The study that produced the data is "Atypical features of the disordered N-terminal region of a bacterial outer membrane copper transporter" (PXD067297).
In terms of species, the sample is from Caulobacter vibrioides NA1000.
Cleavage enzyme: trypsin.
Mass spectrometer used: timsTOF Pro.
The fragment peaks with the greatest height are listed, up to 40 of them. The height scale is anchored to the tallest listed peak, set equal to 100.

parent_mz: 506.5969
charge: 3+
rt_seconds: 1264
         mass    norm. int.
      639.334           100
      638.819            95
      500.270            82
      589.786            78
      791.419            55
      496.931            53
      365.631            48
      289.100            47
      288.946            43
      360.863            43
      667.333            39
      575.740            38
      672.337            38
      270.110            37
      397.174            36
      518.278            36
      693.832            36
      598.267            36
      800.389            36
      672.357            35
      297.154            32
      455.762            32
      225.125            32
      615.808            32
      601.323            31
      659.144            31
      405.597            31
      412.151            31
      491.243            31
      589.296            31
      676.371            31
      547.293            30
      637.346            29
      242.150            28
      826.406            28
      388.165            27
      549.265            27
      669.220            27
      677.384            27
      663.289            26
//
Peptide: LQVC[Carbamidomethyl]QVDTVDGRK (60%)
Peak identities: 589.296 [y10++], 638.819 [y11++], 242.150 [b2+], 500.270 [y9-H2O++], 693.832 [y12-H2O++], 225.125 [b2-NH3+]